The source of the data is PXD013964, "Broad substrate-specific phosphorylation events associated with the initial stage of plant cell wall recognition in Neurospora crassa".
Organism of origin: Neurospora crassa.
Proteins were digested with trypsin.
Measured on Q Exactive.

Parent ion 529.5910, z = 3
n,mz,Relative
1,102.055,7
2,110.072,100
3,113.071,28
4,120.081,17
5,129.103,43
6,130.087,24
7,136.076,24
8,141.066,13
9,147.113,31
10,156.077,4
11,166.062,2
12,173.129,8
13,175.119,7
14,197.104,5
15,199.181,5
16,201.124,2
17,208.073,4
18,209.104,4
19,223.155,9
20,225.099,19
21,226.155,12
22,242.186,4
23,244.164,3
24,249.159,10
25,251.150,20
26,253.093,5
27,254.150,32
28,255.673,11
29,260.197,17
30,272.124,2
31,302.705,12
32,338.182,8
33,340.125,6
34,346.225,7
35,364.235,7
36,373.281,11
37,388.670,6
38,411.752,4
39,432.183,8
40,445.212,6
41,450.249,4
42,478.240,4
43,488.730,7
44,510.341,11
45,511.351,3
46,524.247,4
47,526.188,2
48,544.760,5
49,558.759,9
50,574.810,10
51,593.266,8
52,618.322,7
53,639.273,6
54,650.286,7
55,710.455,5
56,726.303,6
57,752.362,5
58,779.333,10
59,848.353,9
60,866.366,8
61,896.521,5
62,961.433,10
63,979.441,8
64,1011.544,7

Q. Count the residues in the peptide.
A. Residue count: 14.

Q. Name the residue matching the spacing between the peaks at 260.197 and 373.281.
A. The spacing comes out at 113.084. That corresponds to leucine or isoleucine (L/I), residue mass 113.084.

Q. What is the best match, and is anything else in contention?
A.
1. S(ph)ALSHDGESLHLLK (confidence 99%)

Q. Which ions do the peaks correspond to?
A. 102.055: imm(E) | 110.072: imm(H) | 129.103: y1-H2O | 130.087: y1-NH3 | 141.066: b2-H3PO4 | 147.113: y1 | 173.129: internal LS-CO | 197.104: internal SH-CO | 201.124: internal LS | 223.155: internal LH-CO | 225.099: internal SH | 242.186: y2-H2O | 251.150: internal LH | 253.093: internal HD | 254.150: b3-H3PO4 | 255.673: y4 2+ | 260.197: y2 | 338.182: internal LSH | 340.125: internal SHD | 364.235: internal LHL | 373.281: y3 | 450.249: y12 3+ | 478.240: b5-H3PO4 | 510.341: y4 | 558.759: b11-H3PO4 2+ | 574.810: y10 2+ | 593.266: b6-H3PO4 | 618.322: y11 2+ | 650.286: b7-H3PO4 | 710.455: y6 | 779.333: b8-H3PO4 | 866.366: b9-H3PO4 | 896.521: y8 | 979.441: b10-H3PO4 | 1011.544: y9